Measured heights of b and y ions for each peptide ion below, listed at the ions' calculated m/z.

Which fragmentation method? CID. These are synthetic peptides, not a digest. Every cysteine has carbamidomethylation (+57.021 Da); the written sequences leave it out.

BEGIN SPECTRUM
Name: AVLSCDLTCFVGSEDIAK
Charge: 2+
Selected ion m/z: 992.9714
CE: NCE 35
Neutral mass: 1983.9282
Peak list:
331.234 / 0.020 (y3)
371.229 / 0.020 (b4)
446.261 / 0.060 (y4)
483.251 / 0.010 (y9++)
531.260 / 0.020 (b5)
575.304 / 0.070 (y5)
646.286 / 0.050 (b6)
662.336 / 0.140 (y6)
670.332 / 0.030 (y12++)
719.357 / 1.000 (y7)
727.845 / 0.020 (y13++)
759.371 / 0.100 (b7)
807.861 / 0.100 (y14++)
818.425 / 0.260 (y8)
851.377 / 0.150 (y15++)
860.418 / 0.100 (b8)
907.919 / 0.200 (y16++)
957.453 / 0.040 (y17++)
965.494 / 0.440 (y9)
1020.449 / 0.060 (b9)
1125.525 / 0.440 (y10)
1167.517 / 0.110 (b10)
1226.572 / 0.400 (y11)
1266.586 / 0.400 (b11)
1323.607 / 0.070 (b12)
1339.656 / 0.110 (y12)
1410.639 / 0.040 (b13)
1454.683 / 0.110 (y13)
1539.682 / 0.040 (b14)
1614.714 / 0.090 (y14)
1654.709 / 0.020 (b15)
1701.746 / 0.060 (y15)
1767.793 / 0.070 (b16)
1838.830 / 0.050 (b17)
END SPECTRUM

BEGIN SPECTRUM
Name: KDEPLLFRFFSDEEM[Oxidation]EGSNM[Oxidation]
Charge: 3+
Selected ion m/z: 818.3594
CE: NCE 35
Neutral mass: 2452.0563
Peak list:
280.096 / 0.040 (y2)
367.128 / 0.020 (y3)
373.172 / 0.020 (b3)
424.150 / 0.050 (y4)
470.225 / 0.020 (b4)
500.285 / 0.050 (b8++)
553.192 / 0.050 (y5)
573.819 / 0.060 (b9++)
583.309 / 0.030 (b5)
647.353 / 0.270 (b10++)
690.869 / 0.130 (b11++)
696.393 / 0.140 (b6)
700.228 / 0.100 (y6)
748.383 / 0.180 (b12++)
805.809 / 0.150 (y13++)
829.270 / 0.030 (y7)
843.461 / 0.050 (b7)
877.425 / 0.330 (b14++)
879.343 / 0.100 (y14++)
935.885 / 0.080 (y15++)
950.943 / 0.530 (b15++)
958.313 / 0.140 (y8)
992.427 / 0.030 (y16++)
999.562 / 0.040 (b8)
1015.464 / 0.770 (b16++)
1040.953 / 0.060 (y17++)
1043.975 / 0.430 (b17++)
1073.340 / 0.060 (y9)
1087.491 / 0.660 (b18++)
1105.474 / 0.090 (y18++)
1144.512 / 1.000 (b19++)
1146.631 / 0.030 (b9)
1160.372 / 0.080 (y10)
1162.988 / 0.050 (y19++)
END SPECTRUM

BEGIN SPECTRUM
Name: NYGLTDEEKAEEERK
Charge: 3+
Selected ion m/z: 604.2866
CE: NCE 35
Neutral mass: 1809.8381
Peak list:
278.114 / 0.060 (b2)
303.214 / 0.020 (y2)
335.135 / 0.040 (b3)
432.257 / 0.020 (y3)
448.219 / 0.020 (b4)
525.741 / 0.010 (b9++)
561.299 / 0.020 (y4)
574.283 / 0.030 (y9++)
631.797 / 0.030 (y10++)
682.320 / 0.200 (y11++)
738.862 / 0.080 (y12++)
754.823 / 0.100 (b13++)
767.373 / 1.000 (y13++)
832.874 / 0.010 (b14++)
848.905 / 0.030 (y14++)
END SPECTRUM

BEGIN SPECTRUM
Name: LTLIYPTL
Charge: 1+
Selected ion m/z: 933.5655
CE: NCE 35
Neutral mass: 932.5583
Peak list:
328.223 / 0.050 (b3)
330.202 / 0.180 (y3)
441.307 / 0.080 (b4)
493.266 / 0.510 (y4)
604.370 / 1.000 (b5)
606.350 / 0.080 (y5)
701.423 / 0.210 (b6)
719.434 / 0.050 (y6)
802.471 / 0.190 (b7)
END SPECTRUM

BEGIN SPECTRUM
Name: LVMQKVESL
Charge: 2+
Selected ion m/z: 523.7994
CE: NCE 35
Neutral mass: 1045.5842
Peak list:
213.160 / 0.300 (b2)
219.134 / 0.140 (y2)
344.200 / 0.040 (b3)
348.177 / 0.030 (y3)
417.723 / 0.780 (y7++)
447.245 / 0.020 (y4)
458.252 / 0.140 (b8++)
467.257 / 0.040 (y8++)
472.259 / 0.070 (b4)
575.340 / 0.140 (y5)
600.354 / 0.040 (b5)
699.422 / 0.100 (b6)
703.398 / 0.220 (y6)
828.465 / 0.270 (b7)
834.439 / 1.000 (y7)
915.497 / 0.080 (b8)
933.507 / 0.040 (y8)
END SPECTRUM

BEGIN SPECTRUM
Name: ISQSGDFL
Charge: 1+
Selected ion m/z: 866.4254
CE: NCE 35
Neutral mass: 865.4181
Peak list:
279.170 / 0.030 (y2)
329.182 / 0.020 (b3)
416.214 / 0.070 (b4)
451.219 / 0.010 (y4)
473.235 / 0.050 (b5)
538.251 / 0.250 (y5)
588.262 / 0.470 (b6)
666.309 / 0.350 (y6)
735.331 / 1.000 (b7)
753.341 / 0.130 (y7)
END SPECTRUM

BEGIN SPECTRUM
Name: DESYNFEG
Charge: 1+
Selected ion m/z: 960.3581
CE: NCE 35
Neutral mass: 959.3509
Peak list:
332.109 / 0.010 (b3)
352.150 / 0.020 (y3)
466.193 / 0.080 (y4)
495.172 / 0.020 (b4)
609.215 / 0.150 (b5)
629.257 / 0.060 (y5)
716.289 / 0.130 (y6)
756.284 / 0.770 (b6)
885.326 / 1.000 (b7)
END SPECTRUM

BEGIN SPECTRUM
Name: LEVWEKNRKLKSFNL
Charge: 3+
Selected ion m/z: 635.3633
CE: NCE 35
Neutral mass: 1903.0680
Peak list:
243.134 / 0.150 (b2)
246.145 / 0.010 (y2)
342.202 / 0.030 (b3)
503.314 / 0.020 (y8++)
528.282 / 0.050 (b4)
560.335 / 0.100 (y9++)
592.333 / 0.270 (b9++)
608.340 / 0.050 (y5)
624.383 / 0.140 (y10++)
648.875 / 0.020 (b10++)
657.324 / 0.030 (b5)
688.904 / 0.090 (y11++)
712.922 / 0.070 (b11++)
721.424 / 0.020 (y6)
756.438 / 0.010 (b12++)
781.944 / 0.680 (y12++)
829.972 / 0.150 (b13++)
831.478 / 1.000 (y13++)
849.519 / 0.020 (y7)
886.994 / 0.200 (b14++)
895.999 / 0.260 (y14++)
END SPECTRUM

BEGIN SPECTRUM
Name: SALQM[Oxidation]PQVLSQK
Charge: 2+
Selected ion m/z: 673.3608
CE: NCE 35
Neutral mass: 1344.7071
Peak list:
272.160 / 0.040 (b3)
275.171 / 0.030 (y2)
362.203 / 0.300 (y3)
400.219 / 0.130 (b4)
473.755 / 0.020 (y8++)
475.287 / 0.250 (y4)
537.784 / 0.310 (y9++)
547.254 / 0.370 (b5)
574.356 / 0.080 (y5)
594.326 / 0.550 (y10++)
629.845 / 0.030 (y11++)
644.307 / 0.070 (b6)
702.414 / 0.010 (y6)
772.366 / 0.040 (b7)
799.467 / 1.000 (y7)
871.434 / 0.190 (b8)
946.503 / 0.450 (y8)
984.518 / 0.340 (b9)
1071.550 / 0.050 (b10)
1074.561 / 0.130 (y9)
1199.609 / 0.060 (b11)
END SPECTRUM

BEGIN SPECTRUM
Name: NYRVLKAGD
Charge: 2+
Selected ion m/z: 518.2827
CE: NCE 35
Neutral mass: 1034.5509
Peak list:
191.066 / 0.060 (y2)
262.103 / 0.100 (y3)
278.114 / 0.030 (b2)
379.730 / 0.040 (y7++)
387.735 / 0.080 (b6++)
390.198 / 0.240 (y4)
423.253 / 1.000 (b7++)
434.215 / 0.130 (b3)
451.764 / 0.400 (b8++)
461.261 / 0.210 (y8++)
503.282 / 0.100 (y5)
533.283 / 0.080 (b4)
602.351 / 0.090 (y6)
646.367 / 0.640 (b5)
758.452 / 0.100 (y7)
774.462 / 0.760 (b6)
845.499 / 0.040 (b7)
END SPECTRUM

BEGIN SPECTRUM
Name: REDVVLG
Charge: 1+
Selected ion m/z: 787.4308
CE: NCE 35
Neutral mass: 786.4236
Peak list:
286.151 / 0.120 (b2)
401.178 / 1.000 (b3)
500.246 / 0.290 (b4)
599.315 / 0.240 (b5)
631.330 / 0.040 (y6)
712.399 / 0.460 (b6)
END SPECTRUM